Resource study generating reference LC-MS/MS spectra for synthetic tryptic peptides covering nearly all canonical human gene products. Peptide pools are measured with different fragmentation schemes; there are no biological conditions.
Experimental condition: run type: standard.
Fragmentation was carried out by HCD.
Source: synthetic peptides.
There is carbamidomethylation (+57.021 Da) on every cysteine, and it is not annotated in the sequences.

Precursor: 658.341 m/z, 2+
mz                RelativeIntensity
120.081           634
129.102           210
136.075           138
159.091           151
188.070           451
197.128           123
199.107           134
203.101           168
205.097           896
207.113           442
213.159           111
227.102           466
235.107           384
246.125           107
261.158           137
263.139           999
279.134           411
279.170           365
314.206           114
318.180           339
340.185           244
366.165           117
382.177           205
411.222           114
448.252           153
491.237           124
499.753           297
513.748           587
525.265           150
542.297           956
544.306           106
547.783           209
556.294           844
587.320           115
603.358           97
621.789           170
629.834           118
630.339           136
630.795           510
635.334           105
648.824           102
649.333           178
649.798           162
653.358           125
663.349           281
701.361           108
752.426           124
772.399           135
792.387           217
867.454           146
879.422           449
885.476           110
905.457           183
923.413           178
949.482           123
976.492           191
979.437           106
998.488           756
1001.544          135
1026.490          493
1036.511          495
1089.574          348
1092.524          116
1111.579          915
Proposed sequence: PELANKVDMIW (confident, 99%)
Formula: C60H94N14O17S
Observed mass: 1314.667 Da
Order not shown by the fragments: P1-E2
Annotation: 159.09: immonium W | 199.11: a2 | 205.10: y1 | 227.10: b2 | 318.18: y2 | 340.19: b3 | 411.22: b4 | 491.24: b9-NH3++ | 499.75: b9++ | 525.27: b5 | 547.78: b10-NH3++ | 556.29: b10++ | 649.33: precursor-H2O++ | 653.36: b6 | 752.43: b7 | 867.45: b8 | 905.46: y7 | 976.49: y8 | 998.49: b9 | 1089.57: y9 | 1111.58: b10